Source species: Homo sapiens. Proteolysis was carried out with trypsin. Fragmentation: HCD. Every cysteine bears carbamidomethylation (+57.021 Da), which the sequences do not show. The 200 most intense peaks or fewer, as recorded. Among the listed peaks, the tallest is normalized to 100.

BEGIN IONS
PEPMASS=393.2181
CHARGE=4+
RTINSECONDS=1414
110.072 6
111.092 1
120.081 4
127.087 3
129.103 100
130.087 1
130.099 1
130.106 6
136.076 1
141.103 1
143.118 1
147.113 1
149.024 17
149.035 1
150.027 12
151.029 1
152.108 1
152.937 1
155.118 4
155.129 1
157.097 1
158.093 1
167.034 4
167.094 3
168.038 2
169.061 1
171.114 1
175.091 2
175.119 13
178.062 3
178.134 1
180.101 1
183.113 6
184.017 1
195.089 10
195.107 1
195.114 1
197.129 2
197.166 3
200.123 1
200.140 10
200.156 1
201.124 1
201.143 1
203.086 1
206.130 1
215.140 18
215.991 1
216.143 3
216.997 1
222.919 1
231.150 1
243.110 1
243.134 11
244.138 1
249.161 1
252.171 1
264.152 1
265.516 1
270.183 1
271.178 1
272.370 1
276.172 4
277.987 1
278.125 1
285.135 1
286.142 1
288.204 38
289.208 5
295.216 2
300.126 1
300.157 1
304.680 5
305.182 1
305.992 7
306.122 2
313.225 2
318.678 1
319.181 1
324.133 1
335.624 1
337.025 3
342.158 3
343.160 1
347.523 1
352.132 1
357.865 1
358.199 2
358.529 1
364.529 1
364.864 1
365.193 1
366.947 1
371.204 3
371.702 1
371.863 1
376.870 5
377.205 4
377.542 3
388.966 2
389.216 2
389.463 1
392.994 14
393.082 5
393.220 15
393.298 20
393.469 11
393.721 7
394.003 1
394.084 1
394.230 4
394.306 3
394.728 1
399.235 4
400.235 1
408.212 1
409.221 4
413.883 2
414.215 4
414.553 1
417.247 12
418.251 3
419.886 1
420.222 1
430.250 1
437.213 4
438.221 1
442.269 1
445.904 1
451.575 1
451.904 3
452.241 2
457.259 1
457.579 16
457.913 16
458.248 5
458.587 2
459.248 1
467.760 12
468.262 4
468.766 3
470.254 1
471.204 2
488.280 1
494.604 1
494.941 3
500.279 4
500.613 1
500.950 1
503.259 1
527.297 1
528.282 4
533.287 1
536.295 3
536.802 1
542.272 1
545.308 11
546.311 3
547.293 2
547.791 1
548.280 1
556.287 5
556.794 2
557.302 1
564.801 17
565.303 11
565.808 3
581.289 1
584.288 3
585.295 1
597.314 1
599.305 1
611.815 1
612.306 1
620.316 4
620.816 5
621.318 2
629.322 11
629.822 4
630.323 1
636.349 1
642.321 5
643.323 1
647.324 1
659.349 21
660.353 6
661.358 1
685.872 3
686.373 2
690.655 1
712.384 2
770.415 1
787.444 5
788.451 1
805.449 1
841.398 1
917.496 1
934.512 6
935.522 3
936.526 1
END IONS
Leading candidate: AKLEGHFKNQELR
Confidence: near certain
Modified residues: none; Chemical formula: C69H112N22O20; Mass error: +0.6 ppm; Organism: Homo sapiens; Stretches of unproven order: none
Ions assigned:
* 175.119 = y1
* 288.204 = y2
* 417.247 = y3
* 545.308 = y4
* 659.349 = y5
* 787.444 = y6
* 934.512 = y7
* 467.760 = y7++
* 536.295 = y8++
* 357.865 = y8+++
* 564.801 = y9++
* 376.870 = y9+++
* 629.322 = y10++
* 419.886 = y10+++
* 685.872 = y11++
* 457.579 = y11+++
* 500.279 = y12+++
* 200.140 = b2
* 313.225 = b3
* 442.269 = b4
* 636.349 = b6
* 318.678 = b6++
* 158.093 = y1-NH3
* 271.178 = y2-NH3
* 399.235 = y3-H2O
* 200.123 = y3-H2O++
* 527.297 = y4-H2O
* 528.282 = y4-NH3
* 264.152 = y4-H2O++
* 642.321 = y5-NH3
* 770.415 = y6-NH3
* 556.287 = y9-NH3++
* 620.316 = y10-H2O++
* 183.113 = b2-NH3
* 295.216 = b3-H2O
* 388.966 = parent-NH3++++
* 393.220 = parent++++
* 167.094 = internal-GH-CO
* 195.089 = internal-GH
* 215.140 = internal-LE-CO
* 243.110 = internal-NQ
* 243.134 = internal-LE
* 276.172 = internal-FK
* 285.135 = internal-HF
* 300.157 = internal-LEG
* 306.122 = internal-EGH-H2O
* 324.133 = internal-EGH
* 342.158 = internal-GHF
* 371.204 = internal-KNQ
* 437.213 = internal-LEGH
* 470.254 = internal-GHFK
* 471.204 = internal-EGHF
* 110.072 = H immonium
* 120.081 = F immonium
* 201.143 = b2 13C
* 216.143 = internal-LE-CO 13C
* 244.138 = internal-LE 13C
* 286.142 = internal-HF 13C
* 289.208 = y2 13C
* 319.181 = b6++ 13C
* 343.160 = internal-GHF 13C
* 377.205 = y9+++ 13C
* 377.542 = y9+++ 13C2
* 389.216 = parent-NH3++++ 13C
* 389.463 = parent-NH3++++ 13C2
* 393.469 = parent++++ 13C
* 393.721 = parent++++ 13C2
* 400.235 = y3-H2O 13C
* 418.251 = y3 13C
* 420.222 = y10+++ 13C
* 438.221 = internal-LEGH 13C
* 457.913 = y11+++ 13C
* 458.248 = y11+++ 13C2
* 468.262 = y7++ 13C
* 468.766 = y7++ 13C2
* 500.613 = y12+++ 13C
* 500.950 = y12+++ 13C2
* 546.311 = y4 13C
* 556.794 = y9-NH3++ 13C
* 565.303 = y9++ 13C
* 565.808 = y9++ 13C2
* 620.816 = y10-H2O++ 13C
* 621.318 = y10-H2O++ 13C2
* 629.822 = y10++ 13C
* 630.323 = y10++ 13C2
* 643.323 = y5-NH3 13C
* 660.353 = y5 13C
* 661.358 = y5 13C2
* 686.373 = y11++ 13C
* 788.451 = y6 13C
* 935.522 = y7 13C
* 936.526 = y7 13C2